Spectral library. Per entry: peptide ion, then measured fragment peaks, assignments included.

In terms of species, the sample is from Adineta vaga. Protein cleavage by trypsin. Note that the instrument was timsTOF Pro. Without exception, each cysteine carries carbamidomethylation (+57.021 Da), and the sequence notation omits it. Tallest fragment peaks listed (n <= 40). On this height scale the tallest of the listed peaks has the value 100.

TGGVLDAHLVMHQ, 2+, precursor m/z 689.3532
216.095 21 b3
284.135 53 y2
287.172 34 a4
315.167 33 b4
400.254 18
409.217 20
415.177 39 y3
418.215 16 y7^2
437.212 42 internal LDAH
514.243 38 y4
525.266 19 b6-H2O
532.271 58 y9^2
536.283 76
543.277 25 b6
550.297 18
552.299 26
610.320 31 y11^2
616.318 20 b12^2
625.828 19
627.330 66 y5
629.326 17
638.829 18 y12^2
639.332 38
649.368 60
667.321 32
680.349 24 parent-H2O^2
680.845 35 parent-NH3^2
723.386 20
751.368 59 b8
764.387 90 y6
780.415 32
804.383 28
835.424 54 y7
864.456 58 b9
918.470 24
950.450 87 y8
963.526 39 b10
964.525 47 b10 isotope
1063.539 100 y9
1094.569 38 b11
Match probability: 99%

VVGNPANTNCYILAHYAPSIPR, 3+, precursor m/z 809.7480
370.208 23 b4
470.750 7 y8^2
521.271 6 b6-NH3
538.300 7 b6
562.815 8 y10^2
569.342 33 y5
628.299 6
635.320 6 b7-NH3
640.379 27 y6
675.669 6
681.005 11
686.680 60
701.387 6
713.679 7
720.660 24
724.695 9 y19^3
744.035 7
777.062 10
798.734 6
803.443 28 y7
804.076 11 parent-NH3^3
805.463 8
837.925 12 y14^2
882.376 9
888.456 15 y15^2
936.959 6 y16-NH3^2
940.502 16 y8
945.469 23 y16^2
980.992 14 y17^2
1004.471 7
1011.539 11 y9
1020.508 6 y18-H2O^2
1021.005 11 y18-NH3^2
1029.514 100 y18^2
1080.978 11
1087.033 8
1106.526 8 y20-NH3^2
1115.045 44 y20^2
1124.626 10 y10
1170.555 6
Match probability: 99%

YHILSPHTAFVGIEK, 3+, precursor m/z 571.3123
235.117 23 internal PH
251.151 20 internal HI
276.155 31 y2
278.160 27
301.130 99 b2
320.160 24 internal TAF
346.223 25
389.226 22
414.214 33 b3
420.231 24
432.249 56
466.245 20 b8-H2O^2
501.276 23 y9^2
501.779 30 y9^2 isotope
503.272 41
510.769 51 b9^2
511.626 26
540.799 32 y10-H2O^2
545.330 71 y5
549.322 20
549.806 60 y10^2
584.313 44 y11-H2O^2
593.321 29 y11^2
596.319 46 b5-H2O
611.369 34
614.331 36 b5
627.346 25
649.374 19
660.350 25
692.398 64 y6
693.388 48
697.401 19 y13-H2O^2
703.393 25
711.390 19 b6
712.407 60
763.435 49 y7
799.441 100
846.475 34 y8-H2O
864.484 47 y8
912.530 55
Match probability: 99%